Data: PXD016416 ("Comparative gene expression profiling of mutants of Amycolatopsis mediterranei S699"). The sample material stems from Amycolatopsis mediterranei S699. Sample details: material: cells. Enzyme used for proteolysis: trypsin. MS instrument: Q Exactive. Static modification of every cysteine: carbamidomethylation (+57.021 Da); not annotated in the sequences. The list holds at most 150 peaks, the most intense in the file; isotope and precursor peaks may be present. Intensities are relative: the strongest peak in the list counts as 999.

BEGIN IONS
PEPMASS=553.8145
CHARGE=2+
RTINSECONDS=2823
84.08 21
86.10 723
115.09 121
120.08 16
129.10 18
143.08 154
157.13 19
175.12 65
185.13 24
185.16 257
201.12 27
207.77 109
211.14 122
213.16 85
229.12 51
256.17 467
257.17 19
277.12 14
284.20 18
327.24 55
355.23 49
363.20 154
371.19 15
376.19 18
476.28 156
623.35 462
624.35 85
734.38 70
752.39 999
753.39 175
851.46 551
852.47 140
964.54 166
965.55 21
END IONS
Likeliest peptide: AALVEFLSTR
Chance of being right: 99%
Modified residues: none | Precursor error: +1.2 ppm | Intensity explained: 95% | Bonds covered: 7 of 9 | Source protein: Pyridoxamine 5'-phosphate oxidase (RAM_00765, A0A9R0NQA3) | Residues: 14-23
Annotated peaks:
mz,ion
86.10,imm L/I
115.09,a2
120.08,imm F
143.08,b2
157.13,int AL-28
175.12,y1
185.13,int AL
185.16,int LV-28
201.12,int LS
213.16,int LV
229.12,int VE
256.17,b3
257.17,b3 iso1
277.12,int EF
284.20,int ALV
327.24,a4
355.23,b4
363.20,y3
376.19,int VEF
476.28,y4
623.35,y5
624.35,y5 iso1
734.38,y6-18
752.39,y6
753.39,y6 iso1
851.46,y7
852.47,y7 iso1
964.54,y8
965.55,y8 iso1